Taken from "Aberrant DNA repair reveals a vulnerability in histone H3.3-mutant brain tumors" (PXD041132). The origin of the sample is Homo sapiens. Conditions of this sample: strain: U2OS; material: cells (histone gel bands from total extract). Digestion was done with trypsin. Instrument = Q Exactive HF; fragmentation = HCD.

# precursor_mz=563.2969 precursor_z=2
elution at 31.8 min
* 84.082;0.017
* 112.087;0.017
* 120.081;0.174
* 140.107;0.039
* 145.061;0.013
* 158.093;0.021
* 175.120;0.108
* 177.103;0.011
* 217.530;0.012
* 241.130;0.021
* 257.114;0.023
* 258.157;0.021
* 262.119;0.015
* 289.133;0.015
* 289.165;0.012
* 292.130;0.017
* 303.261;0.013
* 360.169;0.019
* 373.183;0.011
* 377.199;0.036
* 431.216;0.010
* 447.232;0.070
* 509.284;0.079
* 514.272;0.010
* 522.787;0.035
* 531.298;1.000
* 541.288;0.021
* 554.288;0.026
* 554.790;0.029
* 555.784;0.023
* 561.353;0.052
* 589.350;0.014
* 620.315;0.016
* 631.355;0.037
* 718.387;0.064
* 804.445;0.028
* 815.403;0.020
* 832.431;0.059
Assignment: TRK[Propionyl]FM[Oxidation]TNR
Conf.: likely, 70%
Alternatives: anything else (unlikely, 30%)
Measured neutral mass: 1124.579 Da
Peak identities:
ion	m/z
imm(R-NH3)	112.09
imm(F)	120.08
y1-NH3	158.09
y1	175.12
b2-NH3	241.13
b2	258.16
y2	289.17
y3-NH3	373.18
precursor-CH4SO++	531.30
precursor-H2O++	554.29
precursor-NH3++	554.79
a4	561.35
b4	589.35
y5-CH4SO	620.32